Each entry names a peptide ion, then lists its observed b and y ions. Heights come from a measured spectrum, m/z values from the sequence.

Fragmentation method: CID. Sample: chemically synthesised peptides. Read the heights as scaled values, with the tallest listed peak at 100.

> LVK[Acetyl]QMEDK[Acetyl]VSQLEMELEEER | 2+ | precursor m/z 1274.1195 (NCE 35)
> 1985.992 7 [b16]
> 1905.875 6 [y15]
> 1872.908 9 [b15]
> 1776.832 9 [y14]
> 1743.866 7 [b14]
> 1661.805 11 [y13]
> 1612.825 10 [b13]
> 1491.700 24 [y12]
> 1483.782 21 [b12]
> 1392.631 100 [y11]
> 1370.698 11 [b11]
> 1305.599 12 [y10]
> 1242.640 8 [b10]
> 1217.577 4 [y19++]
> 1177.541 31 [y9]
> 1168.043 16 [y18++]
> 1155.608 39 [b9]
> 1122.542 2 [b18++]
> 1082.990 2 [y17++]
> 1064.456 30 [y8]
> 1056.539 13 [b8]
> 993.500 1 [b16++]
> 935.414 27 [y7]
> 886.434 5 [b7]
> 804.373 19 [y6]
> 771.407 4 [b6]
> 675.331 16 [y5]
> 642.364 3 [b5]
> 562.247 10 [y4]
> 511.324 2 [b4]
> 433.204 3 [y3]

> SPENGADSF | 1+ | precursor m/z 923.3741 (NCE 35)
> 836.342 11 [y8]
> 758.295 39 [b8]
> 739.289 14 [y7]
> 671.263 100 [b7]
> 610.247 31 [y6]
> 556.236 26 [b6]
> 496.204 2 [y5]
> 485.199 8 [b5]
> 428.178 16 [b4]
> 314.135 6 [b3]

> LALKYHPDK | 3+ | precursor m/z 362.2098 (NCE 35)
> 726.430 3 [b6]
> 659.315 19 [y5]
> 589.371 24 [b5]
> 496.251 14 [y4]
> 486.269 39 [y8++]
> 469.758 100 [b8++]
> 450.751 16 [y7++]
> 426.307 9 [b4]
> 412.245 5 [b7++]
> 394.208 4 [y6++]
> 359.193 11 [y3]
> 330.161 13 [y5++]
> 298.213 7 [b3]
> 295.189 3 [b5++]
> 262.140 14 [y2]
> 248.629 15 [y4++]
> 185.128 25 [b2]
> 180.100 7 [y3++]
> 147.113 31 [y1]